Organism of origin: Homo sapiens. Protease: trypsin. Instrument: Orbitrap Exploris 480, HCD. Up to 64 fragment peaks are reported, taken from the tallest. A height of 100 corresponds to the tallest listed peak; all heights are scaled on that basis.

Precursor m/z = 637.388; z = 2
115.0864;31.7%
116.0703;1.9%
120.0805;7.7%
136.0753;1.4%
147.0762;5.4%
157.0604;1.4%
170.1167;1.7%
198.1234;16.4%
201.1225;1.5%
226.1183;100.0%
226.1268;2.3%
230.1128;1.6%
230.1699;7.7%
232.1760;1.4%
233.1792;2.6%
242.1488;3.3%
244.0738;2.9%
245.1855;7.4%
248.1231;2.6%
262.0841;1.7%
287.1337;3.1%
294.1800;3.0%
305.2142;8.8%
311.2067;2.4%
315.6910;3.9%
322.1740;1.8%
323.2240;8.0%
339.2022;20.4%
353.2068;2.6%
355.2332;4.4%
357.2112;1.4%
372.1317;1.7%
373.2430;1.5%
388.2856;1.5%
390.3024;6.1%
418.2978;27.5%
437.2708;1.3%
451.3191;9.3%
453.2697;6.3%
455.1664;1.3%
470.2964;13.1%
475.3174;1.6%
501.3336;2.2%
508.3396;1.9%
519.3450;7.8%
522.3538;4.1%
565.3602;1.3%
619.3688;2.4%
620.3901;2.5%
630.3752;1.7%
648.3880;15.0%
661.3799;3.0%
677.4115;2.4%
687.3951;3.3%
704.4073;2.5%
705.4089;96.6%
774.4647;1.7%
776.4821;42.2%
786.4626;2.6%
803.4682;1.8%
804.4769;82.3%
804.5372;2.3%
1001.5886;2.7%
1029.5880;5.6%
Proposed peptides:
1) (tmtpro)-ITEGVPQLL (99%)
Modifications: a TMTpro tag on the N-terminus; Theoretical neutral mass: 1272.7614 Da; Matched intensity: 78%; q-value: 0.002; From protein: Collagen alpha-3(VI) chain (COL6A3, P12111); Position in protein: 1128-1136; Cleavage: one end was not made by the enzyme
Peaks accounted for: internal-PQ (226.1183), b4 (705.4089), b5 (804.4769), a5 (776.4821), b1 (418.2978), internal-PQL (339.2022), internal-PQ-CO (198.1234), b3 (648.3880), y4 (470.2964), tag ion (305.2142), b2 (519.3450), y2 (245.1855), y4-NH3 (453.2697), a1 (390.3024), b7 (1029.5880), y3-H2O (355.2332), b4-H2O (687.3951), internal-QL (242.1488), a7 (1001.5886), b5-H2O (786.4626), a3 (620.3901), a4 (677.4115), b2-H2O (501.3336), b3-H2O (630.3752), y3 (373.2430)